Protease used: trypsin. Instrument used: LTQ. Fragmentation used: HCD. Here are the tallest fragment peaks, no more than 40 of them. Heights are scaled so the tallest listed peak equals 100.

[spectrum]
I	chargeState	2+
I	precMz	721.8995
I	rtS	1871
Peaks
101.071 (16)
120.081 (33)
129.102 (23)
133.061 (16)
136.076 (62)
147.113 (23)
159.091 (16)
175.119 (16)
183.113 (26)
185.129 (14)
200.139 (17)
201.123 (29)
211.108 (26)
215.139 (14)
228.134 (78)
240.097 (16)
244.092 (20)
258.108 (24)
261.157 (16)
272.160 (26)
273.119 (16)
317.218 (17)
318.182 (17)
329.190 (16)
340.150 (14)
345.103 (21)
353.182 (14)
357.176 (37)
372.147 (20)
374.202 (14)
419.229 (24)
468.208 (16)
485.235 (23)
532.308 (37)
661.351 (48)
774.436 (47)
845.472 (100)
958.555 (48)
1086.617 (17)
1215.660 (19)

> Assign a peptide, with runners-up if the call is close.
{"LNEQLAIESQGLK": 0.99}

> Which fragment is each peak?
101.071 -> imm Q | 129.102 -> y1-H2O | 147.113 -> y1 | 185.129 -> int. LA | 200.139 -> a2 | 211.108 -> b2-NH3 | 228.134 -> b2 | 240.097 -> int. EQ-H2O | 244.092 -> int. NE | 258.108 -> int. EQ | 273.119 -> int. SQG | 317.218 -> y3 | 340.150 -> b3-NH3 | 357.176 -> b3 | 468.208 -> b4-NH3 | 485.235 -> b4 | 532.308 -> y5 | 661.351 -> y6 | 774.436 -> y7 | 845.472 -> y8 | 958.555 -> y9 | 1086.617 -> y10 | 1215.660 -> y11

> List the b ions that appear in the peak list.
b2, b3 and b4.

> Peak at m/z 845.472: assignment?
Assignment for m/z 845.472: y8, i.e. the last 8 residues (AIESQGLK), charge 1+.

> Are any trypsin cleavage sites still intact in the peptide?
No missed sites.